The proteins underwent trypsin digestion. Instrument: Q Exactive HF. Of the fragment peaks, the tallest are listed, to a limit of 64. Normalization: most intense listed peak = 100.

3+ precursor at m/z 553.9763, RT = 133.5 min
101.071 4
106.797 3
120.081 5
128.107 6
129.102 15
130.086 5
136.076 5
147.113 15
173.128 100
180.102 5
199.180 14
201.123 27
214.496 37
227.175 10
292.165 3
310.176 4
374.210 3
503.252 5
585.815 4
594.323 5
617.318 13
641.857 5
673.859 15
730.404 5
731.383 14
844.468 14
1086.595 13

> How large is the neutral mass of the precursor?
1658.907 Da, obtained as 3 × (m/z − 1.00728).

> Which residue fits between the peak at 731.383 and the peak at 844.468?
Observed difference: 113.085. Matching residue: leucine or isoleucine (L/I). Residue mass: 113.084.

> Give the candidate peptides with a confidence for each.
TVIIM(ox)ELIHNVAYK [99%]

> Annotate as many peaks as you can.
y1-H2O: 129.102
y1-NH3: 130.086
imm. Y: 136.076
y1: 147.113
a2: 173.128
internal-II-CO: 199.180
b2: 201.123
internal-II: 227.175
y2-H2O: 292.165
y2: 310.176
internal-IIM(ox): 374.210
internal-IIM(ox)E: 503.252
y5: 594.323
y10++: 617.318
y11-CH4SO++: 641.857
y11++: 673.859
y12++: 730.404
y6: 731.383
y7: 844.468
y9: 1086.595

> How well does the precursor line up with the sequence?
The theoretical value, m/z 553.9761, yields a relative error of +0.3 ppm.